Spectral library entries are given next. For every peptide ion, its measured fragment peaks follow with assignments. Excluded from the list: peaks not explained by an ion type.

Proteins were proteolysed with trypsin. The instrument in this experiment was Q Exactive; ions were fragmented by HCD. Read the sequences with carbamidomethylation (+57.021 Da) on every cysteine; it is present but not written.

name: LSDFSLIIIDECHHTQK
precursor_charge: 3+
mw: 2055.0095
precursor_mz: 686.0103
mass: [101.0717, 110.0718, 120.0812, 147.1133, 173.1289, 201.1236, 513.2795, 640.8061, 650.3392, 663.3321, 788.4070, 797.4059, 1054.4486, 1167.5258, 1280.6090]
y: [14, 8, 33, 8, 21, 22, 8, 10, 26, 9, 100, 43, 13, 18, 18]
assignment: ["imm(Q)", "imm(H)", "imm(F)", "y1", "a2", "b2", "y4", "y10++", "y5", "b6", "y13-H2O++", "y13++", "y8", "y9", "y10"]
Conf.: near certain